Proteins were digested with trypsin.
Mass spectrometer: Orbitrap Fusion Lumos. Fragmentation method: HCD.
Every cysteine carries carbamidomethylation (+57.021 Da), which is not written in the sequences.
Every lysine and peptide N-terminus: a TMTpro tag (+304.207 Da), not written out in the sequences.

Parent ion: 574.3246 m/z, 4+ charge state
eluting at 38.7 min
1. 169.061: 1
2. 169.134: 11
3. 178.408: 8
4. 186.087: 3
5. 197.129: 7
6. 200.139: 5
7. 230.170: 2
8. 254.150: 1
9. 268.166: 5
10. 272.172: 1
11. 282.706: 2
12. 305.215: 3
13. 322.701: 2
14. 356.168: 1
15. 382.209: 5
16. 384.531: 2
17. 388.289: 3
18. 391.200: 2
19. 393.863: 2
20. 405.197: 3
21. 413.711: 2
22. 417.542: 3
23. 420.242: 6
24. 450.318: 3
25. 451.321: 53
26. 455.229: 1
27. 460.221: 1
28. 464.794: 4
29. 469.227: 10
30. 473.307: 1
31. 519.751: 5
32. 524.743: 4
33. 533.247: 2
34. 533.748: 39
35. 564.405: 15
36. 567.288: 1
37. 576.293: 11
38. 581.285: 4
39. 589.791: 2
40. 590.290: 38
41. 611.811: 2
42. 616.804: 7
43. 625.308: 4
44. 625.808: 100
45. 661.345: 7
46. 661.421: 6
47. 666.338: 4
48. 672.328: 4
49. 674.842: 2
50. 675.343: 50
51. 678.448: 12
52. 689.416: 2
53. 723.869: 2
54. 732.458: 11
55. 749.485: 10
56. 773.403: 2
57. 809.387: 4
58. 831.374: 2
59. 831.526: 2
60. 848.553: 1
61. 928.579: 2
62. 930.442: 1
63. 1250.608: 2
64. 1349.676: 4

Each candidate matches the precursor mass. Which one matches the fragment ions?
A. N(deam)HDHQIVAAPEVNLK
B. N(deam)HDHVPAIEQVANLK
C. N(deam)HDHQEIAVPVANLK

(C)
Matches among the b and y ions: 9 for A, 12 for B and 23 for C.

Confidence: 99%
Fragment ions: VP-CO internal (169.134), AN internal (186.087), VP internal (197.129), AVP internal (268.166), y2++ (282.706), intact tag (305.215), b6+++ (356.168), PVAN internal (382.209), b7+++ (393.863), b4++ (405.197), b8+++ (417.542), b1 (420.242), y1 (451.321), b5-H2O++ (460.221), y6-NH3++ (464.794), b5++ (469.227), y6++ (473.307), b6-H2O++ (524.743), b6++ (533.748), y2 (564.405), b7-H2O++ (581.285), b7++ (590.290), b8-H2O++ (616.804), b8++ (625.808), y3-NH3 (661.421), b9-H2O++ (666.338), b3 (672.328), b9++ (675.343), y3 (678.448), b10++ (723.869), y4-NH3 (732.458), y4 (749.485), b11++ (773.403), b4 (809.387), y5-NH3 (831.526), y5 (848.553), y6-NH3 (928.579), b8 (1250.608), b9 (1349.676)